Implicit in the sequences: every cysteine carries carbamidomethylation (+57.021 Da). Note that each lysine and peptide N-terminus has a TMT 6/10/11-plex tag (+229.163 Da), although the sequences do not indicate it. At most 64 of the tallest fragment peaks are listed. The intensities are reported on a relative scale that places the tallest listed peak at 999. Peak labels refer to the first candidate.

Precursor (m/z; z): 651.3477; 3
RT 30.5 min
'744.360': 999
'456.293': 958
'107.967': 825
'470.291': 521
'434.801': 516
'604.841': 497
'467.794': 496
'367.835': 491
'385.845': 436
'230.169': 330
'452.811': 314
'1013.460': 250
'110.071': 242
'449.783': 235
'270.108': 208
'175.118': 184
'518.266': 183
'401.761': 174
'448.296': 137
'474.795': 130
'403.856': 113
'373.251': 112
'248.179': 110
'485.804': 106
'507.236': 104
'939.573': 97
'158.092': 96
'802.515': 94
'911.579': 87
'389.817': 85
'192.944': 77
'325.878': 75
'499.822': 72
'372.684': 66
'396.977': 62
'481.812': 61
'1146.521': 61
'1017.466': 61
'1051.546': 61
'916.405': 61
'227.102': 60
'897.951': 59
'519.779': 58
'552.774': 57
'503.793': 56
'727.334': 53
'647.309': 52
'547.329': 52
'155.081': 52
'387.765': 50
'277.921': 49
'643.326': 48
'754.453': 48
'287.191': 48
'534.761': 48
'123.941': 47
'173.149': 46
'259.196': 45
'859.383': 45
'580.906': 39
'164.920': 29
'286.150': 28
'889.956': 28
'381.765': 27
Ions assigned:
175.118  y1 +R
518.266  y4 +SQQ
647.309  y5 +E
744.360  y6 +P
372.684  y6++
859.383  y7 +D
916.405  y8 +G
1013.460  y9 +P
507.236  y9++
373.251  b3++ +KAS
802.515  b4 +G
401.761  b4++
939.573  b5 +H
470.291  b5++
547.329  b7++ +PG
604.841  b8++ +D
158.092  y1-NH3
286.150  y2-NH3
727.334  y6-NH3
911.579  a5
270.108  int PGD
110.071  imm. H
230.169  tag ion
Hits: {"KASGHPGDPESQQR": 0.99}
PTMs: only the fixed ones
Share of listed intensity explained: 42%
Bonds covered: 9 of 13
From protein: Talin-1 (Tln1, P26039)
Residues: 1171-1184
Species: Mus musculus
Measured neutral mass: 1951.021 Da
Order taken from the database: K1-S3, S11-Q13

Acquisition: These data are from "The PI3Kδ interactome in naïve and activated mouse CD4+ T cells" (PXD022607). Sample origin: Mus musculus. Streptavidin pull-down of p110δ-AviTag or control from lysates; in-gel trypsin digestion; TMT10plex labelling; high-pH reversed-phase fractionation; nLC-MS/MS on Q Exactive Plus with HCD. Sample conditions: material: CD4+ T cell blasts; extract: streptavidin affinity purification; mixed: p110δ-AviTag vs control pull-down, unstimulated vs TCR-stimulated. Proteins were subjected to digestion with trypsin. Instrument: Q Exactive Plus (fragmentation by HCD).